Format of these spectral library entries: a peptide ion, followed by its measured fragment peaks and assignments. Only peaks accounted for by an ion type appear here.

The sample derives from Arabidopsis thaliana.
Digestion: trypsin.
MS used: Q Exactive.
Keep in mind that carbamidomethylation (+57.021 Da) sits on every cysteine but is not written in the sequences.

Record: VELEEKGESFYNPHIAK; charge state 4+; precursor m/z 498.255
120.082  75 imm. F
129.103  69 y1-H2O
130.087  19 y1-NH3
136.076  100 imm. Y
147.114  27 y1
201.124  87 a2
215.140  40 EL-CO internal
218.151  18 y2
223.156  9 HI-CO internal
225.123  8 EL-H2O internal
229.119  43 b2
235.121  35 PH internal
243.136  16 EL internal
251.151  16 HI internal
283.178  10 y5 2+
331.235  20 y3
348.204  12 PHI internal
419.241  9 PHIA internal
468.294  22 y4
565.350  68 y5
679.399  17 y6
785.402  7 b7
842.457  21 y7
Confidence: 99%

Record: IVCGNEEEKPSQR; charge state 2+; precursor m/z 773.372
133.044  18 imm. C(cam)
175.120  53 y1
185.166  44 a2
213.159  14 b2
332.104  10 CGN internal
461.148  11 CGNE internal
487.264  100 y4
587.288  11 y10 2+
615.356  19 y5
658.779  13 y11-NH3 2+
667.298  69 y11 2+
716.825  17 y12 2+
717.332  18 y12 2+ isotope
873.445  14 y7
1002.483  13 y8
1173.552  37 y10
1333.567  66 y11
Confidence: 99%

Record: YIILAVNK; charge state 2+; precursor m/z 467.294
129.103  38 y1-H2O
130.087  17 y1-NH3
136.076  100 imm. Y
147.113  23 y1
244.131  5 y2-NH3
249.161  54 a2
261.157  21 y2
277.157  12 b2
298.214  14 ILA internal
360.227  10 y3
431.264  13 y4
544.347  13 y5
657.433  26 y6
Confidence: 99%

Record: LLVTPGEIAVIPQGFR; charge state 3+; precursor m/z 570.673
120.082  8 imm. F
155.082  4 PG internal
157.134  8 IA-CO internal
175.119  6 y1
185.130  6 IA internal
185.166  2 LV-CO internal
199.182  18 a2
201.124  4 VT internal
213.161  2 LV internal
226.120  6 PQ internal
227.176  16 b2
283.142  2 PQG internal
284.126  15 PGE internal
302.665  17 y5 2+
326.246  2 b3
379.211  8 y3
385.174  4 TPGE internal
397.211  9 PGEI internal
427.292  5 b4
468.249  9 PGEIA internal
490.243  2 y4-NH3
507.268  6 y4
567.313  7 PGEIAV internal
587.299  7 y5-NH3
604.324  100 y5
692.399  2 b7-H2O
710.413  11 b7
717.410  18 y6
816.479  19 y7
823.495  6 b8
876.525  2 b9-H2O
887.517  15 y8
894.524  6 b9
993.599  2 b10
1000.597  4 y9
Confidence: 99%

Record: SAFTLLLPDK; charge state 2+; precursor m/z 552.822
120.082  100 imm. F
129.103  51 y1-H2O
130.087  29 y1-NH3
131.082  25 a2
147.114  52 y1
159.077  11 b2
262.141  7 y2
359.196  56 y3
389.182  9 b4-H2O
472.281  18 y4
585.367  13 y5
698.451  13 y6
799.500  17 y7
Confidence: 95%

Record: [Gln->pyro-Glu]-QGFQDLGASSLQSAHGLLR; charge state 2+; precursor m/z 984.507
120.082  59 imm. F
173.129  14 SL-CO internal
175.120  59 y1
201.124  16 SL internal
216.099  12 QS internal
244.095  16 QD internal
288.204  12 y2
316.129  15 b3
401.290  29 y3
444.188  25 b4
458.312  30 y4
542.191  14 b5-NH3
559.218  100 b5
595.374  28 y5
666.411  12 y6
672.300  22 b6
705.402  12 y14 2+
729.323  36 b7
753.447  29 y7
800.365  12 b8
881.506  28 y8
994.595  15 y9
1081.629  30 y10
1168.653  50 y11
1239.694  25 y12
1296.711  80 y13
1409.817  13 y14
Confidence: 99%